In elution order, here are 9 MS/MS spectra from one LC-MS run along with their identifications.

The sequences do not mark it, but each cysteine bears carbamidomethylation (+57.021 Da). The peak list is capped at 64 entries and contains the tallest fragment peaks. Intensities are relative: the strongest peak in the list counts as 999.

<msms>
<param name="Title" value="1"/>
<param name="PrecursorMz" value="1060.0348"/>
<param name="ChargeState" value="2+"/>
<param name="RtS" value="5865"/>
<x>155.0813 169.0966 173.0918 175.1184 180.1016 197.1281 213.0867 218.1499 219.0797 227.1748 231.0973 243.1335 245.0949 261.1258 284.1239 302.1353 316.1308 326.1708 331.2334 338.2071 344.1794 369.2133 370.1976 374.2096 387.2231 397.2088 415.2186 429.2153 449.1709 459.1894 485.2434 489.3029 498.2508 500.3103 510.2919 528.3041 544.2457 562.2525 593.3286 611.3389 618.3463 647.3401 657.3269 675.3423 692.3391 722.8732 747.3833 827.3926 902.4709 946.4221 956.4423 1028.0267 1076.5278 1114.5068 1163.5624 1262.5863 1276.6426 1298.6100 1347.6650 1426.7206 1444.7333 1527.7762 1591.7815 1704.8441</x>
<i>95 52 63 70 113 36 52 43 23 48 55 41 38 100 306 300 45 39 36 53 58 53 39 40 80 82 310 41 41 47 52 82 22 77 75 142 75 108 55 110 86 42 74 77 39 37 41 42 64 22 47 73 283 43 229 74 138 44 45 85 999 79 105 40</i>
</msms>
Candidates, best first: {"ATEILM(+15.99)PALSPTMEEGTLAK": "99%"}
Assigned peaks:
218.1499 y_2 +AK
331.2334 y_3 +L
489.3029 y_5 +GT
618.3463 y_6 +E
747.3833 y_7 +E
1076.5278 y_10 +PTM
1163.5624 y_11 +S
1276.6426 y_12 +L
1444.7333 y_14 +PA
722.8732 y_14++
1591.7815 y_15 +M(+15.99)
1704.8441 y_16 +L
173.0918 b_2 +AT
302.1353 b_3 +E
415.2186 b_4 +I
528.3041 b_5 +L
675.3423 b_6 +M(+15.99)
1426.7206 y_14-H2O
1527.7762 y_15-CH4SO
155.0813 b_2-H2O
284.1239 b_3-H2O
397.2088 b_4-H2O
510.2919 b_5-H2O
611.3389 b_6-CH4SO
657.3269 b_6-H2O
387.2231 a_4
500.3103 a_5
647.3401 a_6
169.0966 internal PA
213.0867 internal TE-H2O
227.1748 internal IL
231.0973 internal TE
243.1335 internal EI
245.0949 internal M(+15.99)P
261.1258 internal LM(+15.99)
316.1308 internal M(+15.99)PA
326.1708 internal TEI-H2O
344.1794 internal TEI
369.2133 internal PALS
374.2096 internal ILM(+15.99)
429.2153 internal LM(+15.99)PA
459.1894 internal PTME

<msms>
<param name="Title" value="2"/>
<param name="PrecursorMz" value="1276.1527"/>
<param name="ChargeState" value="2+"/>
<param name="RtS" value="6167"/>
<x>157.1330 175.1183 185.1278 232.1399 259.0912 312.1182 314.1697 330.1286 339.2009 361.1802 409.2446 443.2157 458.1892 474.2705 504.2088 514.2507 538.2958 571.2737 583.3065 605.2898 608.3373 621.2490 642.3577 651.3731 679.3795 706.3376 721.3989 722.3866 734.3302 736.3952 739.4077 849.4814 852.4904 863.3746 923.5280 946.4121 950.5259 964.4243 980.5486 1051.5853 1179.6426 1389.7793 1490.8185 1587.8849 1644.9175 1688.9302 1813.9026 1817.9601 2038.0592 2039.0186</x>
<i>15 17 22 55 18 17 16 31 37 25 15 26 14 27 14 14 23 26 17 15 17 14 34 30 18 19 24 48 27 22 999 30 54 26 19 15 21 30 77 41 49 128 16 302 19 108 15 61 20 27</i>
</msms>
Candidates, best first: {"AIEEAGYETPTPIQAGAIPPALEGR": "99%"}
Assigned peaks:
175.1183 y_1 +R
232.1399 y_2 +G
361.1802 y_3 +E
474.2705 y_4 +L
642.3577 y_6 +PA
739.4077 y_7 +P
852.4904 y_8 +I
923.5280 y_9 +A
980.5486 y_10 +G
1051.5853 y_11 +A
1179.6426 y_12 +Q
1389.7793 y_14 +PI
1490.8185 y_15 +T
1587.8849 y_16 +P
1688.9302 y_17 +T
1817.9601 y_18 +E
2038.0592 y_20 +GY
185.1278 b_2 +AI
314.1697 b_3 +E
443.2157 b_4 +E
514.2507 b_5 +A
571.2737 b_6 +G
734.3302 b_7 +Y
863.3746 b_8 +E
964.4243 b_9 +T
721.3989 y_7-H2O
722.3866 y_7-NH3
946.4121 b_9-H2O
157.1330 a_2
706.3376 a_7
259.0912 internal EE
312.1182 internal EEA-H2O
330.1286 internal EEA
339.2009 internal PIQ
409.2446 internal PTPI
538.2958 internal PIQAGA
608.3373 internal PTPIQA

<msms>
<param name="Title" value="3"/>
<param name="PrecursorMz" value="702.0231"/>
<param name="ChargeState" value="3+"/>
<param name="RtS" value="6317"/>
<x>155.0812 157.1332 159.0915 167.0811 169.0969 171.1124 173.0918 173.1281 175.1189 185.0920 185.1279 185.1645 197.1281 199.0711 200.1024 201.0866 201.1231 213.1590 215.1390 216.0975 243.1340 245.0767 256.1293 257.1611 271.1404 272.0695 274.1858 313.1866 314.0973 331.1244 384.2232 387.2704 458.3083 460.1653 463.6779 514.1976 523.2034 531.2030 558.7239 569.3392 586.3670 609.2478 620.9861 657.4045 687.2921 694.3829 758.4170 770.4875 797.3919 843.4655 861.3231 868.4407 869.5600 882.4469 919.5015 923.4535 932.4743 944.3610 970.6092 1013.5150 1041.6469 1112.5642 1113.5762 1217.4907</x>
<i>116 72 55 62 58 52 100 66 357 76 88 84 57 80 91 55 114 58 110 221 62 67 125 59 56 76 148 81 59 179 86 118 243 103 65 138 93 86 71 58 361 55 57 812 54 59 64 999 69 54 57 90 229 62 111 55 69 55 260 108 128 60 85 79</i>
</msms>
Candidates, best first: {"TNDEAGDGTTTATVLAQAIVR": "99%"}
Assigned peaks:
175.1189 y_1 +R
274.1858 y_2 +V
387.2704 y_3 +I
458.3083 y_4 +A
586.3670 y_5 +Q
657.4045 y_6 +A
770.4875 y_7 +L
869.5600 y_8 +V
970.6092 y_9 +T
1041.6469 y_10 +A
216.0975 b_2 +TN
331.1244 b_3 +D
460.1653 b_4 +E
531.2030 b_5 +A
861.3231 b_9
257.1611 y_2-NH3
569.3392 y_5-NH3
199.0711 b_2-NH3
314.0973 b_3-NH3
944.3610 b_10-H2O
1217.4907 b_13-H2O
155.0812 internal TA-H2O
157.1332 internal LA-CO
173.0918 internal TA
173.1281 internal TV-CO
185.1279 internal LA
185.1645 internal VL-CO
200.1024 internal AQ
201.0866 internal EA
201.1231 internal TV
213.1590 internal VL
245.0767 internal DE
271.1404 internal AQA
313.1866 internal LAQ
384.2232 internal LAQA

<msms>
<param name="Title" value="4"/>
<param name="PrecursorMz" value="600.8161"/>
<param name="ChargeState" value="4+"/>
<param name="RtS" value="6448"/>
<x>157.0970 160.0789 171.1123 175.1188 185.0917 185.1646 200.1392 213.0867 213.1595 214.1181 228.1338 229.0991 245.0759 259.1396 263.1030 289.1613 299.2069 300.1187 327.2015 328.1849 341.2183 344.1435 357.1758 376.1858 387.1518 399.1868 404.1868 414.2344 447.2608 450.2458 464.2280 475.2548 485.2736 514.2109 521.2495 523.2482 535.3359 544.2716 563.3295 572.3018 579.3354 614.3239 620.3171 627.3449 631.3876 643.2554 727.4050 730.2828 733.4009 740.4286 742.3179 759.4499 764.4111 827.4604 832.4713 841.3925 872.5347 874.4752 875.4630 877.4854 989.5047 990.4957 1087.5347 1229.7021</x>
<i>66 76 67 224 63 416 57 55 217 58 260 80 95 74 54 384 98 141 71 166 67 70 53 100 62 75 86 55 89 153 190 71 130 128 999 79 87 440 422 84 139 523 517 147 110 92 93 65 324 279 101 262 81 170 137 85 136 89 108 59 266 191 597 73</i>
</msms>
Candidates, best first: {"AALKDAGISPSDVDEVVLVGGMTR": "90%"}
Assigned peaks:
175.1188 y_1 +R
464.2280 y_4 +GMT
521.2495 y_5 +G
620.3171 y_6 +V
733.4009 y_7 +L
832.4713 y_8 +V
627.3449 b_7
740.4286 b_8 +I
827.4604 b_9 +S
414.2344 b_9++
259.1396 y_2-NH3
214.1181 internal VGG
300.1187 internal PSD
327.2015 internal LVGG
328.1849 internal EVV
344.1435 internal VDE
357.1758 internal DAGI
387.1518 internal SPSD
399.1868 internal PSDV
514.2109 internal PSDVD
643.2554 internal PSDVDE

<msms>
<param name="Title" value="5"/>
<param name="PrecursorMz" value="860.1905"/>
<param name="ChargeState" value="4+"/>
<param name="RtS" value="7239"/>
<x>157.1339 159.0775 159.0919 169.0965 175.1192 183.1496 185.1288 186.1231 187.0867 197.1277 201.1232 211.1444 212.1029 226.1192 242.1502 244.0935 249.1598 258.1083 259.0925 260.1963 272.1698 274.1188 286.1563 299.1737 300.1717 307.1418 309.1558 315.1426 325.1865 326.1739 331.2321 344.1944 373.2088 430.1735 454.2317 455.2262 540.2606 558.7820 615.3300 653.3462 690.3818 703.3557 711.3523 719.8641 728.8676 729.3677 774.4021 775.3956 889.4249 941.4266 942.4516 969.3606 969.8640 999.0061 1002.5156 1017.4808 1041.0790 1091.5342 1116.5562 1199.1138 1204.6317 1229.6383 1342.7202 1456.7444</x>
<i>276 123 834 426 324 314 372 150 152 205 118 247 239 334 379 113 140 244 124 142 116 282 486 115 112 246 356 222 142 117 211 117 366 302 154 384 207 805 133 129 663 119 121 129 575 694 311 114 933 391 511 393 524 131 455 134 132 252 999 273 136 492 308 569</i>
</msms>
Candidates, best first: {"YLGKEVPAEELIWQDPIPAGTQIDADDAAALK": "90%"}
Assigned peaks:
260.1963 y_2 +LK
331.2321 y_3 +A
703.3557 y_7
774.4021 y_8 +A
889.4249 y_9 +D
1002.5156 y_10 +I
1456.7444 y_15
728.8676 y_15++
690.3818 b_6
1116.5562 b_10
558.7820 b_10++
1229.6383 b_11 +L
615.3300 b_11++
1342.7202 b_12 +I
286.1563 y_6-NH3++
719.8641 y_15-H2O++
249.1598 a_2
157.1339 internal AL-CO
159.0775 internal GT
169.0965 internal PA
183.1496 internal PI-CO
185.1288 internal AL
186.1231 internal GK
197.1277 internal VP
211.1444 internal PI
226.1192 internal PAG
242.1502 internal QI
244.0935 internal QD
258.1083 internal DAA
259.0925 internal EE
300.1717 internal IW
315.1426 internal WQ
430.1735 internal WQD
454.2317 internal QDPI
455.2262 internal PAGTQ
653.3462 internal PAEELI
159.0919 imm. W
729.3677 y_15++ isotope

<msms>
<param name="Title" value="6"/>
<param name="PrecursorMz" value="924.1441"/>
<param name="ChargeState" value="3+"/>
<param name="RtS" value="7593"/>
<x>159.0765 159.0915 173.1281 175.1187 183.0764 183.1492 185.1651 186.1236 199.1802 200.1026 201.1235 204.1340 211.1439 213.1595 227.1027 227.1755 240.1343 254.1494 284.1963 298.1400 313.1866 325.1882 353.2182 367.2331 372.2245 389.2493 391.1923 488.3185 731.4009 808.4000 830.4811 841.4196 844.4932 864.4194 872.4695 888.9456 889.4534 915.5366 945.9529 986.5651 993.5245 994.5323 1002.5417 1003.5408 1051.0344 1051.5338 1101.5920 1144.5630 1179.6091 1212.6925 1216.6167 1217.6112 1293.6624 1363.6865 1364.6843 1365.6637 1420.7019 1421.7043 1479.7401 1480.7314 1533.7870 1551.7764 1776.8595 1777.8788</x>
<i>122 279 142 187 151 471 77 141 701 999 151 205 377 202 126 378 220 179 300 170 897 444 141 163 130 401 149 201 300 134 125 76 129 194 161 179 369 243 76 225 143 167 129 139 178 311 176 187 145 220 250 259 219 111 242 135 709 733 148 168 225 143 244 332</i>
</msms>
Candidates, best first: {"LLGTVGEPINPEAWNWYNEVVGKGK": "99%"}
Assigned peaks:
204.1340 y_2 +GK
389.2493 y_4 +GK
488.3185 y_5 +V
830.4811 y_8 +NEV
993.5245 y_9 +Y
1179.6091 y_10 +W
1293.6624 y_11 +N
1479.7401 y_12 +W
1776.8595 y_15 +PEA
888.9456 y_15++
945.9529 y_16++ +N
1051.0344 y_18++ +PI
227.1755 b_2 +LL
284.1963 b_3 +G
1777.8788 b_16
186.1236 y_2-H2O
372.2245 y_4-NH3
367.2331 b_4-H2O
199.1802 a_2
298.1400 internal PEA
325.1882 internal PIN
159.0915 imm. W
889.4534 y_15++ isotope
994.5323 y_9 isotope
1051.5338 y_18++ isotope
1480.7314 y_12 isotope

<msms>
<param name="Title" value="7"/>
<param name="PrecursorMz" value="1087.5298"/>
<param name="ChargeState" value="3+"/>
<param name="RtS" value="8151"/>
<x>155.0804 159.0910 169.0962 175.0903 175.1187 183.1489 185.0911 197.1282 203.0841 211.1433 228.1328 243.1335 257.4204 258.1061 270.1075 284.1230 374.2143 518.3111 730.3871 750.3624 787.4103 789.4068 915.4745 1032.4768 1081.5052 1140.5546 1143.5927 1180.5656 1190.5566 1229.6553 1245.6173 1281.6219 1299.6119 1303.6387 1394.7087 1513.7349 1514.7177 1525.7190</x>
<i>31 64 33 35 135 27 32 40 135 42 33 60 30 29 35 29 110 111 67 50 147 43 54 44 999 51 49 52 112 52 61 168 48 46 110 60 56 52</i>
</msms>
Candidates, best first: {"MKETAESYLGEEVTQAVITVPAYFNDAQR": "90%"}
Assigned peaks:
175.1187 y_1 +R
374.2143 y_3 +AQ
1081.5052 y_9
1180.5656 y_10 +V
1281.6219 y_11 +T
1394.7087 y_12 +I
169.0962 internal PA
197.1282 internal VP

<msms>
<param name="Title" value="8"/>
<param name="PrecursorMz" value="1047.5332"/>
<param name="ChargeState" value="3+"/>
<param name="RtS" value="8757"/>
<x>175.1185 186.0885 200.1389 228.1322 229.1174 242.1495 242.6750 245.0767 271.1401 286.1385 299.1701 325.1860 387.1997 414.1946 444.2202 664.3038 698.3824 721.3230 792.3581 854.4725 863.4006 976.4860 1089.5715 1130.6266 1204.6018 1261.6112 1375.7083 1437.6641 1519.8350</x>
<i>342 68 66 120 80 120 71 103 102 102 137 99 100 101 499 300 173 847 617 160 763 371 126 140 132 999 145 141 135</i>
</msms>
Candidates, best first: {"AAVGASQIGVQGIDELEQIGDLLAAGGYGPDR": "90%"}
Assigned peaks:
175.1185 y_1 +R
387.1997 y_3 +PD
444.2202 y_4 +G
664.3038 y_6 +GY
721.3230 y_7 +G
792.3581 y_8 +A
863.4006 y_9 +A
976.4860 y_10 +L
1089.5715 y_11 +L
1204.6018 y_12 +D
1261.6112 y_13 +G
242.1495 b_3 +AAV
299.1701 b_4 +G
698.3824 b_8
854.4725 b_10 +GV
186.0885 internal QG
200.1389 internal VQ-CO
228.1322 internal VQ
229.1174 internal ID
245.0767 internal DE
286.1385 internal GID
414.1946 internal QGID

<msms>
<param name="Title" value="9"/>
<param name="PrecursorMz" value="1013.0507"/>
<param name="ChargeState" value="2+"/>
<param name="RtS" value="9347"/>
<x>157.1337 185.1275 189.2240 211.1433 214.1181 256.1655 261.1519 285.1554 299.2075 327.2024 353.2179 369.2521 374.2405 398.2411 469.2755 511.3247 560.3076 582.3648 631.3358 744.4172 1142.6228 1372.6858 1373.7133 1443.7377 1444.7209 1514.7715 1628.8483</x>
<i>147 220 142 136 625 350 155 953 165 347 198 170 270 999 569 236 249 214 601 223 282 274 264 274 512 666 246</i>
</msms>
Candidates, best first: {"IAAAALAADDVDALLAADLGGK": "99%"}
Assigned peaks:
261.1519 y_3 +GGK
374.2405 y_4 +L
560.3076 y_6 +AD
631.3358 y_7 +A
744.4172 y_8 +L
1142.6228 y_12
1372.6858 y_14 +DD
1443.7377 y_15 +A
1514.7715 y_16 +A
185.1275 b_2 +IA
256.1655 b_3 +A
327.2024 b_4 +A
398.2411 b_5 +A
511.3247 b_6 +L
582.3648 b_7 +A
157.1337 a_2
299.2075 a_4
214.1181 internal AAA
285.1554 internal AAAA
369.2521 internal ALLA

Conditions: Species listed for the study: Alteromonas macleodii and Ruegeria pomeroyi DSS-3. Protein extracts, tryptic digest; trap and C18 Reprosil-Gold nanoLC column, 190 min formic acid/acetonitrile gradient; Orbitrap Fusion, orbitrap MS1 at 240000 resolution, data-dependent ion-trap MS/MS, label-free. Sample conditions: strain: DSS-3; material: cells; medium: acetate. Protease used: trypsin. Data acquired on Orbitrap Fusion.